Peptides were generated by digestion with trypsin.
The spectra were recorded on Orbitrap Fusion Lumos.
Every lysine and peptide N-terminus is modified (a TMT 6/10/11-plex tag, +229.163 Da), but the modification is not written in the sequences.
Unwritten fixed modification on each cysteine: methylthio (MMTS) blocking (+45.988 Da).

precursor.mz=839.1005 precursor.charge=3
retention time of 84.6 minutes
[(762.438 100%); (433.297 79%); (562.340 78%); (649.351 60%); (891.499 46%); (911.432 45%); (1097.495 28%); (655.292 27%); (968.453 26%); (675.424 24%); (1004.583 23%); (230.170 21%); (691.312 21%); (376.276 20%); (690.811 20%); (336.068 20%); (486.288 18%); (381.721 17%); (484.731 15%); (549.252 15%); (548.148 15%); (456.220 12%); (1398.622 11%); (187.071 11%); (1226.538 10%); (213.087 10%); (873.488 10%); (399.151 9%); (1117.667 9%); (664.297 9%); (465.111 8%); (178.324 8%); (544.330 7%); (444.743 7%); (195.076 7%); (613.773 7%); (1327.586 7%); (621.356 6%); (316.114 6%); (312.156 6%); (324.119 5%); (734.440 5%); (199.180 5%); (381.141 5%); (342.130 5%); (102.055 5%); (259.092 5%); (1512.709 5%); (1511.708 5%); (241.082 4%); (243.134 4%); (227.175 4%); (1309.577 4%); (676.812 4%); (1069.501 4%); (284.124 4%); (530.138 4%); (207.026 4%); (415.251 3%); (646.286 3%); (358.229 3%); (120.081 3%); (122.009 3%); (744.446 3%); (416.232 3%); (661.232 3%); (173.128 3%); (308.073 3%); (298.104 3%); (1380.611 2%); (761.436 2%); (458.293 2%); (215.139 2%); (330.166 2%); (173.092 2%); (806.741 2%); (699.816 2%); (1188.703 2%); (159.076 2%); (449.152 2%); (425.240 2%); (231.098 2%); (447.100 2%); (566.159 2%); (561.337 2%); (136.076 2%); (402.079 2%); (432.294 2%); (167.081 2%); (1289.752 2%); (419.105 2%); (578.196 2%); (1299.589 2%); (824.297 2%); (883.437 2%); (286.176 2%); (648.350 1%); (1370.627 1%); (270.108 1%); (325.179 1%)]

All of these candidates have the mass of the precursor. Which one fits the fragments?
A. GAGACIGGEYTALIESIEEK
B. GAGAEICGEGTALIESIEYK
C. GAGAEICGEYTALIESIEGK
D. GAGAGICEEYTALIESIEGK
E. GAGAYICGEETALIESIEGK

(E)
b and y ions that find a matching peak: 4 for A, 4 for B, 16 for C, 16 for D and 21 for E.

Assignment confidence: very high
Peak identities:
y1: 376.276
y2: 433.297
y3: 562.340
y4: 675.424
y6: 891.499
y7: 1004.583
y8: 1117.667
y9: 1188.703
y10: 1289.752
b2: 358.229
b3: 415.251
b4: 486.288
b5: 649.351
b6: 762.438
b7: 911.432
b8: 968.453
b9: 1097.495
b10: 1226.538
b11: 1327.586
b12: 1398.622
b13: 1511.708
y3-H2O: 544.330
y5-H2O: 744.446
y6-H2O: 873.488
b11-H2O: 1309.577
b12-H2O: 1380.611
a4: 458.293
a5: 621.356
a6: 734.440
a7: 883.437
a9: 1069.501
a11: 1299.589
a12: 1370.627
int. GE-CO: 159.076
int. TA: 173.092
int. GE: 187.071
int. LI-CO: 199.180
int. CG: 207.026
int. ET-H2O: 213.087
int. IE-CO: 215.139
int. LI: 227.175
int. ET: 231.098
int. EE-H2O: 241.082
int. IE: 243.134
int. EE: 259.092
int. TAL: 286.176
int. GEE-H2O: 298.104
int. IES-H2O: 312.156
int. GEE: 316.114
int. IES: 330.166
int. CGE: 336.068
int. ICGE: 449.152
int. CGEE: 465.111
immonium E: 102.055
immonium Y: 136.076
tag ion: 230.170
b13 isotope: 1512.709